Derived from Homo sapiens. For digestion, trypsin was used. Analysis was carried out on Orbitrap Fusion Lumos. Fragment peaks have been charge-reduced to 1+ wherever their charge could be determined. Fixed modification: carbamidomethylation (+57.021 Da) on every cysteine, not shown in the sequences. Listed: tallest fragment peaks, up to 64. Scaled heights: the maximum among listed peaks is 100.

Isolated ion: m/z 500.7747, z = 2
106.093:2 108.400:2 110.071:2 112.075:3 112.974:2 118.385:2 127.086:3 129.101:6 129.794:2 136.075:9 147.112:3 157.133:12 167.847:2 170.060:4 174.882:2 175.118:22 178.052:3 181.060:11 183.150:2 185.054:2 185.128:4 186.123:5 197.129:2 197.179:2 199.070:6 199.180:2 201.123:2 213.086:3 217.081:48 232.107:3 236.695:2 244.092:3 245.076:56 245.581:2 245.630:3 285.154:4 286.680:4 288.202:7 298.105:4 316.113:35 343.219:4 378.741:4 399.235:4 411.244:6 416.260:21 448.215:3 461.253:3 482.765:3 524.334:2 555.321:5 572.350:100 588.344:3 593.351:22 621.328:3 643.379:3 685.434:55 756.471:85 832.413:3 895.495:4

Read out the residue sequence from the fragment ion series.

The neutral mass is 999.535 Da for the 2+ precursor at m/z 500.7747.

y series read C-terminus first; origin at water plus a proton (19.018):
y1 175.118: +156.100 = R
y2 288.202: +113.084 = L/I
y3 416.260: +128.058 = Q
y ion 572.350: +156.090 = a gap that fits R, or G + V (order open)
y ion 685.434: +113.084 = L/I
y ion 756.471: +71.037 = A
Interval from the last y ion to the full peptide (MH+): 244.07 = a gap that fits D + E, or M(+15.99) + P (order open)

For the b series, read from the N-terminus and start from a proton (1.007):
b2 245.076: +244.069 = a gap that fits D + E, or M(+15.99) + P (order open)
b3 316.113: +71.037 = A

Sequence with mass gaps: {244.069}AL{156.090}QLR. Any L could be I.

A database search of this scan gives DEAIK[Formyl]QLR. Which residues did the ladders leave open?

244.069 = DE (calculated 244.070)
156.090 = K[Formyl] (calculated 156.090)
The whole peptide comes to 999.535 Da, against 999.535 measured.

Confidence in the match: 90%
Marked peaks: 157.133 is int(AI-CO) | 175.118 is y1 | 185.128 is int(AI) | 217.081 is a2 | 245.076 is b2 | 285.154 is int(K[Formyl]Q) | 286.680 is y4 2+ | 288.202 is y2 | 298.105 is b3-H2O | 316.113 is b3 | 343.219 is y5 2+ | 378.741 is y6 2+ | 399.235 is y3-NH3 | 416.260 is y3 | 555.321 is y4-NH3 | 572.350 is y4 | 685.434 is y5 | 756.471 is y6